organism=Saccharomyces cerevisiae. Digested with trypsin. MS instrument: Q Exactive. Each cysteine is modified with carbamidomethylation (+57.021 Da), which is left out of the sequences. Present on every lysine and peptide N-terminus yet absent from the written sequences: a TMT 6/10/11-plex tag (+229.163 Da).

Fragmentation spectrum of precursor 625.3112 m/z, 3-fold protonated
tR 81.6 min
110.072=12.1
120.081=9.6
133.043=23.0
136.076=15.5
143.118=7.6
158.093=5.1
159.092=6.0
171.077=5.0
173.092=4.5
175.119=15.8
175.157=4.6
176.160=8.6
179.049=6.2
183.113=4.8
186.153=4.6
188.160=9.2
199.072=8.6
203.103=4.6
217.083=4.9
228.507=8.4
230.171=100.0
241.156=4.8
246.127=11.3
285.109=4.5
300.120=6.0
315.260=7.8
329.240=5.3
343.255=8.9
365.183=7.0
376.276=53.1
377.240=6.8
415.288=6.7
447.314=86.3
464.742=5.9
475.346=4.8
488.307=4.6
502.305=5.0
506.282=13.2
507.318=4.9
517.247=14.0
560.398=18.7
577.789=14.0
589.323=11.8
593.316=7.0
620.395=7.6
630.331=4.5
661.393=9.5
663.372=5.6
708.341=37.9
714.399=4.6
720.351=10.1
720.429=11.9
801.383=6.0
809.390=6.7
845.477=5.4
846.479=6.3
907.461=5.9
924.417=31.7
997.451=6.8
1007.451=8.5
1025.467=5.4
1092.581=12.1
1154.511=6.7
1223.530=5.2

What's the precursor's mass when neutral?
Result 1872.912 Da; calc: (m/z − 1.00728) × 3.

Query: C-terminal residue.
K, that is, lysine.

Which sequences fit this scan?
FESDTDTECIAK
Confidence in the match: 99%
Alternatives: none close

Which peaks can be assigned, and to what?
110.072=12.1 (none)
120.081=9.6 (imm. F)
133.043=23.0 (imm. C(cam))
136.076=15.5 (none)
143.118=7.6 (none)
158.093=5.1 (none)
159.092=6.0 (none)
171.077=5.0 (none)
173.092=4.5 (none)
175.119=15.8 (none)
175.157=4.6 (none)
176.160=8.6 (none)
179.049=6.2 (none)
183.113=4.8 (none)
186.153=4.6 (none)
188.160=9.2 (none)
199.072=8.6 (none)
203.103=4.6 (none)
217.083=4.9 (none)
228.507=8.4 (none)
230.171=100.0 (intact tag)
241.156=4.8 (none)
246.127=11.3 (none)
285.109=4.5 (none)
300.120=6.0 (none)
315.260=7.8 (none)
329.240=5.3 (none)
343.255=8.9 (none)
365.183=7.0 (none)
376.276=53.1 (y1)
377.240=6.8 (b1)
415.288=6.7 (none)
447.314=86.3 (y2)
464.742=5.9 (none)
475.346=4.8 (none)
488.307=4.6 (none)
502.305=5.0 (none)
506.282=13.2 (b2)
507.318=4.9 (none)
517.247=14.0 (none)
560.398=18.7 (y3)
577.789=14.0 (none)
589.323=11.8 (none)
593.316=7.0 (b3)
620.395=7.6 (none)
630.331=4.5 (none)
661.393=9.5 (none)
663.372=5.6 (none)
708.341=37.9 (b4)
714.399=4.6 (none)
720.351=10.1 (none)
720.429=11.9 (y4)
801.383=6.0 (none)
809.390=6.7 (b5)
845.477=5.4 (none)
846.479=6.3 (none)
907.461=5.9 (none)
924.417=31.7 (b6)
997.451=6.8 (none)
1007.451=8.5 (b7-H2O)
1025.467=5.4 (b7)
1092.581=12.1 (none)
1154.511=6.7 (b8)
1223.530=5.2 (none)